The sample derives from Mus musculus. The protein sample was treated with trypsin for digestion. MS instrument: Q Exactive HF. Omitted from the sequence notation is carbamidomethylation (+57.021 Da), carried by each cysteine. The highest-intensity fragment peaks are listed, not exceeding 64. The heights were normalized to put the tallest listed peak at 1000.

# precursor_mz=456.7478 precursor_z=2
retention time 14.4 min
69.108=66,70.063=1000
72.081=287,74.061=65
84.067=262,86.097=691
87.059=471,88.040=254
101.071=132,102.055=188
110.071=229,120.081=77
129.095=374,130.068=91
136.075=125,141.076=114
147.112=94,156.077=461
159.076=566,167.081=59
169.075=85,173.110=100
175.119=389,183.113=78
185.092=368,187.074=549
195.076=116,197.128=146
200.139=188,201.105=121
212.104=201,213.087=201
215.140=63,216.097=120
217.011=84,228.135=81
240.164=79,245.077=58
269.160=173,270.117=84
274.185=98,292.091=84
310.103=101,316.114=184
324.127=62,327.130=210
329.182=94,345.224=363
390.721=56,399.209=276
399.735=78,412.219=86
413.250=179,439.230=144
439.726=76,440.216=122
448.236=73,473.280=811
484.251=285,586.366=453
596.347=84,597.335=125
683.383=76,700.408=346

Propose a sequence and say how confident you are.
DPNIQAVR
Match confidence: 0.99

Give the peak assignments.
{"70.06": "immonium P", "72.08": "immonium V", "86.10": "immonium L/I", "88.04": "a1", "101.07": "immonium Q", "175.12": "y1", "185.09": "a2", "195.08": "b2-18", "200.14": "internal NI-28", "212.10": "internal PN", "213.09": "b2", "228.14": "internal NI", "274.19": "y2", "310.10": "b3-17", "327.13": "b3", "345.22": "y3", "390.72": "y7-17^2+", "412.22": "a4", "440.22": "b4", "448.24": "p-17^2+", "473.28": "y4", "586.37": "y5", "683.38": "y6-17", "700.41": "y6"}

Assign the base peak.
The ion immonium P accounts for m/z 70.063: the immonium ion of proline.